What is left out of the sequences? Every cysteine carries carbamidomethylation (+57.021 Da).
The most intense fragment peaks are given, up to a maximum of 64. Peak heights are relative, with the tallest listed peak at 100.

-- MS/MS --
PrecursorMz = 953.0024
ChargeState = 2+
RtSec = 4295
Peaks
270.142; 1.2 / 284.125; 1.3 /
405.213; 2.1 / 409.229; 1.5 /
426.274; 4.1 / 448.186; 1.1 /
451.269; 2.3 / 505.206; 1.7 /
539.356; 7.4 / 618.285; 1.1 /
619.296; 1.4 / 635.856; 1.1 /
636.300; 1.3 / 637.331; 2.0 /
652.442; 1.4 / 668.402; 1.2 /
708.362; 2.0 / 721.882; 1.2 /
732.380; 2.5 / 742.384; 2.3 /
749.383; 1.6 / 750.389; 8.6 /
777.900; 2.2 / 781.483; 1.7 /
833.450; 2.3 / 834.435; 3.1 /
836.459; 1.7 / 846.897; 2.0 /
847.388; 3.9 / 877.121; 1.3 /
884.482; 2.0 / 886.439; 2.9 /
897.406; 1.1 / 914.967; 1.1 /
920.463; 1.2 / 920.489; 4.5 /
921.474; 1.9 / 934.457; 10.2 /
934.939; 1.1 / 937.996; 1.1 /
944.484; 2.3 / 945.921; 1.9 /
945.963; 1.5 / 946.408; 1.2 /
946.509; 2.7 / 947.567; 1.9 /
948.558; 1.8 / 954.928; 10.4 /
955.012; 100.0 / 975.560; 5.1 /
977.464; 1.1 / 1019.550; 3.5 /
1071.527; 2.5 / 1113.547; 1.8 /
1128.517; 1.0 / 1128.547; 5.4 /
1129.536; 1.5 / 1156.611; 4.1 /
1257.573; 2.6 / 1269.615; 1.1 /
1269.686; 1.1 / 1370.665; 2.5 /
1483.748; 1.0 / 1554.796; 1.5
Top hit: SFNSSIIHVSPSIDVFR
ID confidence: fairly high, 90%
PTMs: none | Elemental formula: C86H133N23O26 | Precursor mass error: +5.8 ppm | Matched intensity: 10% | Bonds covered: 5 of 16 | Precursor neutral mass: 1903.990 Da | Order not shown by the fragments: S1-I6, P11-R17
Annotated peaks:
  505.206 b5-H2O
  618.285 b6-H2O
  636.300 b6
  749.383 b7
  833.450 y7
  886.439 b8
  920.489 y8
  944.484 p-NH3++
  1019.550 y9
  1156.611 y10
  1269.686 y11

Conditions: The sample under study is from Adineta vaga. Sample conditions: material: whole animal soluble protein extract. Peptides were produced with trypsin as the protease. The mass spectrometer used for acquisition was timsTOF Pro.